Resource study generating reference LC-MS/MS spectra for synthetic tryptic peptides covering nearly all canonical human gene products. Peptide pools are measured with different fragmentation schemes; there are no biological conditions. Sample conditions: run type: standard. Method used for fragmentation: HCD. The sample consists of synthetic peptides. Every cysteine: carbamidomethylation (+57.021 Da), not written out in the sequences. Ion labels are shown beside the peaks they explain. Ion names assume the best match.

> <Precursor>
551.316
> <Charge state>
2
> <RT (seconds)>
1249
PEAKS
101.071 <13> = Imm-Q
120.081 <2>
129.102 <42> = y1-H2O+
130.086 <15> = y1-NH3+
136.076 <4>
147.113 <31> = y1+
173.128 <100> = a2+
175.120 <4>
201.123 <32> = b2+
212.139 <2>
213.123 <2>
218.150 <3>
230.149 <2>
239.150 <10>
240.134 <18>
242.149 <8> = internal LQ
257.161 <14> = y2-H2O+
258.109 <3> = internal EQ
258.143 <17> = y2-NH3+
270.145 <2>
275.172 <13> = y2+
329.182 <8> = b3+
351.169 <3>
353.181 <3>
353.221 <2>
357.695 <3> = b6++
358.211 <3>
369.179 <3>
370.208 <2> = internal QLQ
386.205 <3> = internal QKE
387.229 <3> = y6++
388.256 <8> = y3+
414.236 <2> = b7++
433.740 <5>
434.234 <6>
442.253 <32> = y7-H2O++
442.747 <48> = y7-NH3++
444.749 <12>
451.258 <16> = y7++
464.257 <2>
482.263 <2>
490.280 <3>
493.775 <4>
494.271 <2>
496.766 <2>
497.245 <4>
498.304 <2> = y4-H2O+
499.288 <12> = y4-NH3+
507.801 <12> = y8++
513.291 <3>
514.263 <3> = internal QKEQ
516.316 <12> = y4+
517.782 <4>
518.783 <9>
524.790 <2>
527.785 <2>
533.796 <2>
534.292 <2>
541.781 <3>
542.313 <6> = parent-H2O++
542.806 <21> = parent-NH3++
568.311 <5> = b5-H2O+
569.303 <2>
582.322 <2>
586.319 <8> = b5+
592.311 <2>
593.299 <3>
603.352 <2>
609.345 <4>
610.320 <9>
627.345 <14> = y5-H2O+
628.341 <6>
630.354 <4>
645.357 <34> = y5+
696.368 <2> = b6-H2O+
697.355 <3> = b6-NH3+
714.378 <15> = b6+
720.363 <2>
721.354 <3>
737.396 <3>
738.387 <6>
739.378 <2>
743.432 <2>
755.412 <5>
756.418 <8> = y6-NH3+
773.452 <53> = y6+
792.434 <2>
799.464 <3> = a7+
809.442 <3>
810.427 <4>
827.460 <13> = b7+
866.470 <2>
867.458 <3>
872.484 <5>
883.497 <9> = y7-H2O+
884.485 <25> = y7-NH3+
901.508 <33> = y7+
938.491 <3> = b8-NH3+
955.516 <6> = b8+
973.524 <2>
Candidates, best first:
1. SLQKEQLQK, firm
Formula: C47H84N14O16
Calculated monoisotopic mass: 1100.6190 Da
Share of listed intensity explained: 77%
Bonds covered: 8 of 8
Precursor neutral mass: 1100.617 Da
Order not fixed by the main ion series: none